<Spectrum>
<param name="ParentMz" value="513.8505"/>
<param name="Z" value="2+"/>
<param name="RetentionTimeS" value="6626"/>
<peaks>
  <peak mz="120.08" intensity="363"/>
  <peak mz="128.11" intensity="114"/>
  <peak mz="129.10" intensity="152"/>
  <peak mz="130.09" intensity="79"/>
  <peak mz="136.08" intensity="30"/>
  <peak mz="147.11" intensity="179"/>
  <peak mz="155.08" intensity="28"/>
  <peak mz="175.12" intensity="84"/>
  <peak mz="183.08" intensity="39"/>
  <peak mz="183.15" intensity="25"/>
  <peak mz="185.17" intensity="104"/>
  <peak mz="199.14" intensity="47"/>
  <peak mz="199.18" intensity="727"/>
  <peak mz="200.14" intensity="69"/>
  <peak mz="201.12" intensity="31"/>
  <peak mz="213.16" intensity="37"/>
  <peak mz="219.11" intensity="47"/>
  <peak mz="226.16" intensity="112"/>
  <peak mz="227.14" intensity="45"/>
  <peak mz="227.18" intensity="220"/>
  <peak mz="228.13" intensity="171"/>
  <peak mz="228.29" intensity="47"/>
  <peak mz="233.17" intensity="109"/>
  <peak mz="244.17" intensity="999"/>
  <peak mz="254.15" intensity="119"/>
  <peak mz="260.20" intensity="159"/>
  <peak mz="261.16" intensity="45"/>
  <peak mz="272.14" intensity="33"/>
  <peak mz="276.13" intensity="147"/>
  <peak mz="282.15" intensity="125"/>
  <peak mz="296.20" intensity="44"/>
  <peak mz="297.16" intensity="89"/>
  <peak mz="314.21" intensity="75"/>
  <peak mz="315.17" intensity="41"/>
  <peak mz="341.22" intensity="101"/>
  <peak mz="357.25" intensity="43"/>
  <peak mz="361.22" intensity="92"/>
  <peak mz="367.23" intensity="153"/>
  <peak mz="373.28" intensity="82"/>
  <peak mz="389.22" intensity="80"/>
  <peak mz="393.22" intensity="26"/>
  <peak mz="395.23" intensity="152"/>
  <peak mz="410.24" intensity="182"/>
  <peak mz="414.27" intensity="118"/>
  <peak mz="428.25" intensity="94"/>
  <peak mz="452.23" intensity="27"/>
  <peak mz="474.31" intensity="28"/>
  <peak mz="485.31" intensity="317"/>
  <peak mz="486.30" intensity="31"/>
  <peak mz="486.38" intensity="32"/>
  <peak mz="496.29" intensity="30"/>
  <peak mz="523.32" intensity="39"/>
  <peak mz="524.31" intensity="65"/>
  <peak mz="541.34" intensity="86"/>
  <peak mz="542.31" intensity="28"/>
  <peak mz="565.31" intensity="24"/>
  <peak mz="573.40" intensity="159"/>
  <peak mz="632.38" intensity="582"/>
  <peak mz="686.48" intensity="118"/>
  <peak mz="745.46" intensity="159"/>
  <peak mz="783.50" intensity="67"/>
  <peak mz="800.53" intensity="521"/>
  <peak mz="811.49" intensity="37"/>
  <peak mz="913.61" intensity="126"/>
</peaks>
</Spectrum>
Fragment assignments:
129.10	y1-H2O+
130.09	y1-NH3+
147.11	y1+
199.18	a2+
227.18	b2+
260.20	y2+
296.20	int. LSL-H2O
297.16	int. NLS-H2O
314.21	int. LSL
315.17	int. NLS
341.22	b3+
373.28	y3+
428.25	int. LNLS
523.32	b5-H2O+
524.31	b5-NH3+
541.34	b5+
573.40	y5+
686.48	y6+
783.50	y7-NH3+
800.53	y7+
913.61	y8+
Likeliest peptide: LLNLSLILK [0.99]
Chemical formula: C49H91N11O12; Theoretical neutral mass: 1025.6849 Da; Explained intensity: 39%; Cleavages seen: 8 of 8; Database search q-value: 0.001; Measured neutral mass: 1025.686 Da; Stretches of unproven order: none

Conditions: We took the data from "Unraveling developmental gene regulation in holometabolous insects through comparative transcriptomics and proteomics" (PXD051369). The sample is from Bombyx mori. Proteolytic enzyme: trypsin. For these measurements the instrument was Orbitrap Exploris 480 and fragmentation was done by HCD.